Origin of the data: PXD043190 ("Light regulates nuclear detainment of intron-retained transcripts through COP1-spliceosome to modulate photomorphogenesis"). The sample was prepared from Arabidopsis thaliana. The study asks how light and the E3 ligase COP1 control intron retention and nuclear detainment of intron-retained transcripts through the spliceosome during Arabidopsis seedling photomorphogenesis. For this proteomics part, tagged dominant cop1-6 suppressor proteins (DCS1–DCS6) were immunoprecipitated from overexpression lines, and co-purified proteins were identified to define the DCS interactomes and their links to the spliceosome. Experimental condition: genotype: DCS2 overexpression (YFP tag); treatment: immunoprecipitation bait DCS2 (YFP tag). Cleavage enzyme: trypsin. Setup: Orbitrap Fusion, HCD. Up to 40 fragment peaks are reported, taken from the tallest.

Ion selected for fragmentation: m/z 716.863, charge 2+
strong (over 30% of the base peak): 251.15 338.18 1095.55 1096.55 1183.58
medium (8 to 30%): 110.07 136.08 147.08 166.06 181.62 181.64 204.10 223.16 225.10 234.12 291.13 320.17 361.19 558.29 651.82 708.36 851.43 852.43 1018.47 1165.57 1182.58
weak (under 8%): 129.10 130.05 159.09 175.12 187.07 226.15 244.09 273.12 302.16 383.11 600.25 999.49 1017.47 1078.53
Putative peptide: LHSPFPSSEIYR
Match confidence: fairly high, 85%
Formula: C66H97N17O19; Explained intensity: 36%; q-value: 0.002; Specificity: one end was not made by the enzyme; Residues the ladder does not order: L1-H2, P4-F5, P6-I10
What each peak is:
| m/z | ion |
|---|---|
| 175.12 | y1 +R |
| 851.43 | y7 |
| 1182.58 | y10 +SPF |
| 251.15 | b2 +LH |
| 338.18 | b3 +S |
| 1095.55 | b10 |
| 320.17 | b3-H2O |
| 223.16 | a2 |
| 110.07 | imm(H) |
| 136.08 | imm(Y) |
| 852.43 | y7 iso1 |